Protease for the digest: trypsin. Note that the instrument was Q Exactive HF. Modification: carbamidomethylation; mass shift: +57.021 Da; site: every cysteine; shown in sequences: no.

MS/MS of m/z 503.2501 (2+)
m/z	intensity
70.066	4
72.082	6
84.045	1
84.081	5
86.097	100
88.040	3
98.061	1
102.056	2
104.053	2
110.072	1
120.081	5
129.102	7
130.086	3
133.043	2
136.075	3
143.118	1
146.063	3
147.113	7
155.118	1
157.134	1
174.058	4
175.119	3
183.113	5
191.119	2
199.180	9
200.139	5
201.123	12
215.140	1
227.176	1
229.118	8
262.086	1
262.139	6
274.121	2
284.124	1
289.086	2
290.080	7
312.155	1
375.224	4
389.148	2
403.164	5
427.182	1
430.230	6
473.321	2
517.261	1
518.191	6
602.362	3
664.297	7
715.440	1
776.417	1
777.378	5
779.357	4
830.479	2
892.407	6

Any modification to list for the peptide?
No modification to report.

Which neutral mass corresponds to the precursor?
The value is 1004.486 Da, the product of (m/z − 1.00728) and 2.

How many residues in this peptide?
Residue count: 8.

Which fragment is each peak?
147.113: y1 +K
262.139: y2 +D
375.224: y3 +I
664.297: y5 +CE
777.378: y6 +I
892.407: y7 +D
229.118: b2 +ID
129.102: y1-H2O
130.086: y1-NH3
201.123: a2
262.086: int. CE-CO
274.121: int. IC
290.080: int. CE
389.148: int. DIC
403.164: int. ICE
518.191: int. DICE
84.045: immonium E-H2O
84.081: immonium K-NH3
86.097: immonium L/I
88.040: immonium D
102.056: immonium E
133.043: immonium C(cam)

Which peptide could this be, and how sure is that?
1. IDICEIDK, 0.99

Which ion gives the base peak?
It is immonium L/I at m/z 86.097: the immonium ion of leucine or isoleucine.

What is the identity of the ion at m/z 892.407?
m/z: 892.407 | Ion: y7 | Description: the last 7 residues (DICEIDK), charge 1+

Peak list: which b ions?
b2.